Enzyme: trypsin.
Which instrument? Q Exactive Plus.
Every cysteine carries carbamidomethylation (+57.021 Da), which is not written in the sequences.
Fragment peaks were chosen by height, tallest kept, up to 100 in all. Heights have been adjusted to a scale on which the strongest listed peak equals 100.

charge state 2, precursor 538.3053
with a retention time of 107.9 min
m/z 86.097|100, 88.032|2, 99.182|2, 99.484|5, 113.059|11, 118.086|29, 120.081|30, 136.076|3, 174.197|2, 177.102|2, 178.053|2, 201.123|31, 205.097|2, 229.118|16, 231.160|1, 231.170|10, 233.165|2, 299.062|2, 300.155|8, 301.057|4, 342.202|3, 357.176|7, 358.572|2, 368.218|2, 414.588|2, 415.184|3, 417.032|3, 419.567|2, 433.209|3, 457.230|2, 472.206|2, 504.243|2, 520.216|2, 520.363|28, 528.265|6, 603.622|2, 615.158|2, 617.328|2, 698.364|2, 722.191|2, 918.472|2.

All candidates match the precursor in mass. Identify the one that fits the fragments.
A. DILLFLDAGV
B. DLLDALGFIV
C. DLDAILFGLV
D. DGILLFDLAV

B

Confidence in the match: firm
Ions assigned: immonium L/I 86.097; y(1) 118.086; immonium F 120.081; internal GF-CO 177.102; a(2) 201.123; internal GF 205.097; b(2) 229.118; y(2) 231.170; internal LDA 300.155; b(3) 342.202; internal DALG 357.176; b(4) 457.230; b(5) 528.265; b(7) 698.364